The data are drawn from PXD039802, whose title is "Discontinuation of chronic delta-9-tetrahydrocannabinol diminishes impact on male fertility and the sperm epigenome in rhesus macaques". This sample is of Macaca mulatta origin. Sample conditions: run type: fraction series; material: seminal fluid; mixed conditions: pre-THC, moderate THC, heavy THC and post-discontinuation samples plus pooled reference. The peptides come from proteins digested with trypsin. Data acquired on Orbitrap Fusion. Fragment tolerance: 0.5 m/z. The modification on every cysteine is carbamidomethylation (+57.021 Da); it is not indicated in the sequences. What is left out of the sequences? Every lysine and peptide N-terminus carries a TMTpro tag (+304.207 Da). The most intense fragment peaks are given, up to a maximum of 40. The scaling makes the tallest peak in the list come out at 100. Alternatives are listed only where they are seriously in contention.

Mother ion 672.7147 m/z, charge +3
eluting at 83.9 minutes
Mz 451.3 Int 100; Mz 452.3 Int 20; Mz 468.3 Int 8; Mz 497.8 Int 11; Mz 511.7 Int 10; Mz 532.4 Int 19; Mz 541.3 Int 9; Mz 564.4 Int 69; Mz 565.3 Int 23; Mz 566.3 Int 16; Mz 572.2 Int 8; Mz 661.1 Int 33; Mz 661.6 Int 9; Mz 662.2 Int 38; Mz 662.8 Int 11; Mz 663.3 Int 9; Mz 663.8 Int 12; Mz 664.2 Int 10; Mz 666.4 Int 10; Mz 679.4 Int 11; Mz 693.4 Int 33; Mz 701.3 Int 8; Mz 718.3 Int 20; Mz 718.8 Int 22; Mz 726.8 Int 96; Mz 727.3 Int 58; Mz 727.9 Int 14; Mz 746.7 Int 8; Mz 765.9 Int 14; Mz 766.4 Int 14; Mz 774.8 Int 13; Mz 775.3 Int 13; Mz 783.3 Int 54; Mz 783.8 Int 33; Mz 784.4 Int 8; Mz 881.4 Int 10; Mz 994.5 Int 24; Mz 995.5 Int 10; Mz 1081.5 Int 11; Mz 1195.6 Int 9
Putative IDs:
* AGVFSDLSNQELK (confidence 0.99)
PTMs: only the fixed ones
Formula: C77[13C]14H148N18[15N]4O28
Calculated mass: 2015.1185 Da
Share of listed intensity explained: 64%
Backbone bonds with an ion: 9 of 12
Observed mass: 2015.122 Da
Order not fixed by the main ion series: A1-F4
Peak assignments:
mz,ion
451.3,y1
452.3,y1 iso1
468.3,y5^2
497.8,b7^2
511.7,y6^2
532.4,b3 or b8-18^2
541.3,b8^2
564.4,y2
565.3,y2 iso1
662.2,b10^2
679.4,b4
693.4,y3
726.8,b11^2
766.4,b5
783.3,b12^2
881.4,b6
994.5,b7
995.5,b7 iso1
1081.5,b8
1195.6,b9